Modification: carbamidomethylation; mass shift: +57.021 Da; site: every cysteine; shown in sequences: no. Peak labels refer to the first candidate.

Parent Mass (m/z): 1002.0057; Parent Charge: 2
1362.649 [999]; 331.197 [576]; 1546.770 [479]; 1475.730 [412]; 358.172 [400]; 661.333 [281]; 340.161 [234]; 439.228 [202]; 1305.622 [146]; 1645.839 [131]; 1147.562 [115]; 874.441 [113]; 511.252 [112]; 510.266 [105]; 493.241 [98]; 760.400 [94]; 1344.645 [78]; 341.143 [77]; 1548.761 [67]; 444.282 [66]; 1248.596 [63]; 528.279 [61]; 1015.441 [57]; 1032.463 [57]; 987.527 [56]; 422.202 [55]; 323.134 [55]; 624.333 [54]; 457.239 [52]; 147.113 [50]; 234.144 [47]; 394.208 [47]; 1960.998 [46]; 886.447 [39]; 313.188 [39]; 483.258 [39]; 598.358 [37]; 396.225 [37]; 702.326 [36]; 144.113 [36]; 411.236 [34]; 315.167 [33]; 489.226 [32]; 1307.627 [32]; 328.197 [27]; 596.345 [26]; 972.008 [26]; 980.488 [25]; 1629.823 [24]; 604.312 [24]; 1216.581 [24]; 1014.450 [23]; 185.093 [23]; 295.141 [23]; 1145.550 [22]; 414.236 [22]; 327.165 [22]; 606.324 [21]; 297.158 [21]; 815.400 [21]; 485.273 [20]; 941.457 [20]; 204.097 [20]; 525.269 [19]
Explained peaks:
147.113 → y1 +K
234.144 → y2 +S
331.197 → y3 +P
444.282 → y4 +I
604.312 → y5 +C
661.333 → y6 +G
760.400 → y7 +V
874.441 → y8 +N
987.527 → y9 +L
1147.562 → y10 +C
1248.596 → y11 +T
1305.622 → y12 +G
1362.649 → y13 +G
1475.730 → y14 +L
1546.770 → y15 +A
1645.839 → y16 +V
358.172 → b3 +EGK(+43.01)
457.239 → b4 +V
528.279 → b5 +A
313.188 → y3-H2O
1344.645 → y13-H2O
340.161 → b3-H2O
341.143 → b3-NH3
439.228 → b4-H2O
510.266 → b5-H2O
511.252 → b5-NH3
624.333 → b6-NH3
185.093 → PS internal
328.197 → GK(+43.01)V internal
Peptide matches:
1. EGK(+43.01)VALGGTCLNVGCIPSK (prob. 90%)
PTMs: carbamylation on K3; Molecular formula: C83H143N25O28S2; Explained intensity: 81%; Backbone bonds with an ion: 16 of 18; Protein: Dihydrolipoyl dehydrogenase (lpdG, Q9I3D1); Protein positions: 40-58; Species: Pseudomonas aeruginosa; Precursor neutral mass: 2001.997 Da

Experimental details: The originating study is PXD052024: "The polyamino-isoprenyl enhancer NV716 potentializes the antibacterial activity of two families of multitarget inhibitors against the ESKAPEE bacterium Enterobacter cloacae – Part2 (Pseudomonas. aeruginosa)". The sample was prepared from Pseudomonas aeruginosa BWHPSA046. Sample details: strain: PAO1; material: total cell lysate; extract: streptavidin enrichment of desthiobiotin-clicked proteins. The digestion used trypsin. MS/MS acquired on Q Exactive Plus. The peak lists were processed by MaxQuant, which moves fragments of known charge to their 1+ m/z.